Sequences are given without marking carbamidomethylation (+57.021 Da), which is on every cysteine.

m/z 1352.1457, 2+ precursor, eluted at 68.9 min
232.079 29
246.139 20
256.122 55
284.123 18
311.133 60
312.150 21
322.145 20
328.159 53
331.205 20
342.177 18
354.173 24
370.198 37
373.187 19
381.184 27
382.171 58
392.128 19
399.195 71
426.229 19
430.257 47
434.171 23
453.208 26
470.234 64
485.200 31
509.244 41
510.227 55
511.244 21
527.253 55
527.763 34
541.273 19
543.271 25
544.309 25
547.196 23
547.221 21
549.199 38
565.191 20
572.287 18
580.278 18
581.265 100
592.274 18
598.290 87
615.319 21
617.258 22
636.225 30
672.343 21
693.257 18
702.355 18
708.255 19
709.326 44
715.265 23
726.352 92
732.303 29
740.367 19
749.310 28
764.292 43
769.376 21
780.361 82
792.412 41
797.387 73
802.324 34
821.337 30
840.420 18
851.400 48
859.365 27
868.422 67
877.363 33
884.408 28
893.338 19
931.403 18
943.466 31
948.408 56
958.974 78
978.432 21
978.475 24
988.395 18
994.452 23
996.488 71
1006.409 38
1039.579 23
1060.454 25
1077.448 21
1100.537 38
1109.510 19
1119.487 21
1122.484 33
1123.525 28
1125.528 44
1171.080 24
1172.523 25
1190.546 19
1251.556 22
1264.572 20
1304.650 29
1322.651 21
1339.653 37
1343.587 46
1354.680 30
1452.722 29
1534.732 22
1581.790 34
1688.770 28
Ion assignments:
y(5)	430.257
y(6)	544.309
y(10)	994.452
y(13)	1251.556
b(3)	328.159
b(4)	399.195
b(5)	527.253
b(6)	598.290
b(7)	726.352
b(8)	797.387
b(9)	868.422
b(10)	996.488
b(11)	1125.528
b(13)	1339.653
b(14)	1452.722
b(15)	1581.790
b(3)-NH3	311.133
b(4)-H2O	381.184
b(4)-NH3	382.171
b(5)-H2O	509.244
b(5)-NH3	510.227
b(6)-H2O	580.278
b(6)-NH3	581.265
b(7)-NH3	709.326
b(8)-NH3	780.361
b(9)-NH3	851.400
b(10)-H2O	978.475
b(13)-NH3	1322.651
int AAQA	342.177
int M(ox)TNA	434.171
Likeliest peptide: QQAAQAQAAQETLLEGASDM(ox)TNALAGV - 0.99
Modified residues: oxidation on M20
Formula: C110H183N33O44S
Precursor error: -1.8 ppm
Share of listed intensity explained: 43%
Bond coverage: 15 of 26
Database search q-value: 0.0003
Measured neutral mass: 2702.277 Da
Order not fixed by the main ion series: Q1-A3, T12-L13, G16-A17, S18-T21, A23-V27

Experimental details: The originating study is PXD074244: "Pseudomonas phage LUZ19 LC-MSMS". The sample material stems from Pseudomonas phage LUZ19. SDT buffer lysis (SDS, DTT, 95°C), FASP trypsin digestion; nanoLC on Acclaim PepMap C18 (100 min gradient) with Impact II QTOF, CaptiveSpray nanoBooster, data-dependent CID MS/MS. enzyme=trypsin. MS/MS acquired on impact II.